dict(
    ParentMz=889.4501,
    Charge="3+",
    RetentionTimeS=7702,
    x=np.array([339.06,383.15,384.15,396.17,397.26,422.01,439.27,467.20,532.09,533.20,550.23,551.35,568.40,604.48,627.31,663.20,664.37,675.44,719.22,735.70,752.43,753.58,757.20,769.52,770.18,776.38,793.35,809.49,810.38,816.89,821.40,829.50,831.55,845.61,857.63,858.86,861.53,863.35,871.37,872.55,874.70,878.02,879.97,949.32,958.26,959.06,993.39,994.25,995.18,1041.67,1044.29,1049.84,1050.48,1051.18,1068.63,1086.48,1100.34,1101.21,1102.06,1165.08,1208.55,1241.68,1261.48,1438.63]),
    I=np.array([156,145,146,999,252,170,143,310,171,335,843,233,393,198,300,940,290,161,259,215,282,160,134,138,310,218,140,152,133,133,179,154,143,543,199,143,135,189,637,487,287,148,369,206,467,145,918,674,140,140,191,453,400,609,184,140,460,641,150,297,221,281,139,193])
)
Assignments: y5 675.44 | y7 +GL 845.61 | y9 +IQ 1086.48 | y13 2+ 809.49 | y16 2+ +EPA 958.26 | y17 2+ +A 993.39 | y18 2+ +I 1050.48 | y19 2+ +T 1100.34 | y21 2+ +GA 1165.08 | b3 +[Gln->pyro-Glu]-QLN 339.06 | b4 +G 396.17 | b5 +A 467.20 | b6 +T 568.40 | b8 +IA 752.43 | y9-H2O 1068.63 | a5 439.27 | b4 isotope 397.26 | b8 isotope 753.58
Possible peptides:
1) [Gln->pyro-Glu]-QLNGATIAEPAPYRDIQGLEHFDK (90%)
Mods: cyclisation to pyroglutamate on the N-terminus
Molecular formula: C119H180N32O38
Theoretical neutral mass: 2665.3136 Da
Bond coverage: 10 of 23
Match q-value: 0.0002
Protein: UvrABC system protein A (uvrA, Q8X5U9)
Location: 661-684
Organism: Escherichia coli
Order taken from the database: Q1-N3, E9-A11, P12-D15, I16-Q17, G18-L19, E20-K24

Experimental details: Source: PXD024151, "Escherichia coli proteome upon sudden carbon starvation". The biological source of the sample is Escherichia coli. The proteins were cleaved with trypsin. Measured on LTQ Orbitrap Elite (CID). Expect fragment mass errors of up to 0.5 m/z.